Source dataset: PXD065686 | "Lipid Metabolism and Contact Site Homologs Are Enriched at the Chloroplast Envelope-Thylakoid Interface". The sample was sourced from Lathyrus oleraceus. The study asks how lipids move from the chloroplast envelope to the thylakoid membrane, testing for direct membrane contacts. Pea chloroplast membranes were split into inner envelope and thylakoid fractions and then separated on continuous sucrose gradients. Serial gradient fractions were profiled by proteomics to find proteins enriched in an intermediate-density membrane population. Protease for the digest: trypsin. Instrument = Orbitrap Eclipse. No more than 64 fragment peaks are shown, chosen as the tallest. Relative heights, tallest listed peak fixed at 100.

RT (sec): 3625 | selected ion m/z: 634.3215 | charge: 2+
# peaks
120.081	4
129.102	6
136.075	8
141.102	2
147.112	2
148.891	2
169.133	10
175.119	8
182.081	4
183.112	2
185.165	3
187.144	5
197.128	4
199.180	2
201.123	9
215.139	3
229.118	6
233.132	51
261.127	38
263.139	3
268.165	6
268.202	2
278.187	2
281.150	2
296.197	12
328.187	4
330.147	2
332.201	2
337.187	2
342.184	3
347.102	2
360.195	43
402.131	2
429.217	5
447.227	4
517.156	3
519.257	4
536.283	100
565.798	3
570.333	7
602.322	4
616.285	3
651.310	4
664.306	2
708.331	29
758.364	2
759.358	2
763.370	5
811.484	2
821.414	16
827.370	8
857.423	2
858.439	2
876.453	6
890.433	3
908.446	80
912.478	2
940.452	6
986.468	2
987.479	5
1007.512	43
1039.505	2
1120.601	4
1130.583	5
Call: M[+15.9949]LVSLGDPYTR, 99%
Chemical formula: C55H90N14O18S | Calculated mass: 1266.6278 Da | Error: +0.5 ppm | Matched intensity: 77% | Bond coverage: 8 of 10 | Protein's organism: Pisum sativum | Observed mass: 1266.628 Da | Order taken from the database: P8-T10
Peaks accounted for: y1 (175.119), y4 (536.283), y5 (651.310), y6 (708.331), y7 (821.414), y8 (908.446), y9 (1007.512), y10 (1120.601), b2 (261.127), b3 (360.195), b4 (447.227), y4-NH3 (519.257), y8-H2O (890.433), b2-CH4SO (197.128), b3-CH4SO (296.197), b3-H2O (342.184), b4-H2O (429.217), a2 (233.132), a3 (332.201), precursor-CH4SO++ (602.322), int(SL-H2O) (183.112), int(SL) (201.123), imm. Y (136.075)